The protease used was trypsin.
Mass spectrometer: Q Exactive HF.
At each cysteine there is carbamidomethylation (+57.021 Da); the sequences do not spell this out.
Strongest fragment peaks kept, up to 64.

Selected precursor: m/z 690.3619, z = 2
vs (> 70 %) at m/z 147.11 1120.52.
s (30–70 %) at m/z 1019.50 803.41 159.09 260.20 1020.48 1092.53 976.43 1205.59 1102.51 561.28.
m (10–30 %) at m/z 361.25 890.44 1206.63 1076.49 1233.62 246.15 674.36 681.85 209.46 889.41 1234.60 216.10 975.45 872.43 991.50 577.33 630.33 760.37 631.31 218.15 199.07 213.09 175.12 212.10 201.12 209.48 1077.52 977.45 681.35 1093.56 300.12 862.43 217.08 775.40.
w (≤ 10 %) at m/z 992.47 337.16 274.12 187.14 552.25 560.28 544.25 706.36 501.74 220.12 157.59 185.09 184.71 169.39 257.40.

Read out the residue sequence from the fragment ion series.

A neutral mass of 1378.709 Da follows from the precursor at m/z 690.3619 with charge 2+.

From a start of water plus a proton (19.018), the y ions read from the C-terminal end:
y1 147.11: +128.09 = K
y2 260.20: +113.09 = L/I
y3 361.25: +101.05 = T
y5 577.33: +216.08 = possibly D + T, or E + S (order not shown)
y6 706.36: +129.03 = E
Subtracting the last y ion from MH+: 673.36 = a gap (residues unknown)

Reading the b ions from the N-terminus, with a proton (1.007) as the start:
b 561.28: +560.27 = a gap (residues unknown)
b 674.36: +113.08 = L/I
b 803.41: +129.05 = E
b 890.44: +87.03 = S
b 1019.50: +129.06 = E
b 1233.62: +214.12 = possibly L/I + T (order not shown)
Final b -> MH+ less water: 128.09 = K

These steps get as far as [gap 560.27]LESETLK, leaving the gaps open. L is written for L/I.

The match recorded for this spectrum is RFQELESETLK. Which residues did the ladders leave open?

560.27 Da is RFQE, whose residues add up to 560.271.
Whole peptide: calculated 1378.709 Da, measured 1378.709.

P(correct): 0.99
Matched peaks:
147.11 y1
199.07 int(ES-H2O)
217.08 int(ES)
260.20 y2
361.25 y3
501.74 b8-NH3^2
544.25 b4-NH3
552.25 b9-NH3^2
561.28 b4
577.33 y5
674.36 b5
681.35 precursor-H2O^2
681.85 precursor-NH3^2
706.36 y6
803.41 b6
872.43 b7-H2O
890.44 b7
1019.50 b8
1092.53 a9
1102.51 b9-H2O
1120.52 b9
1205.59 y10-H2O
1233.62 b10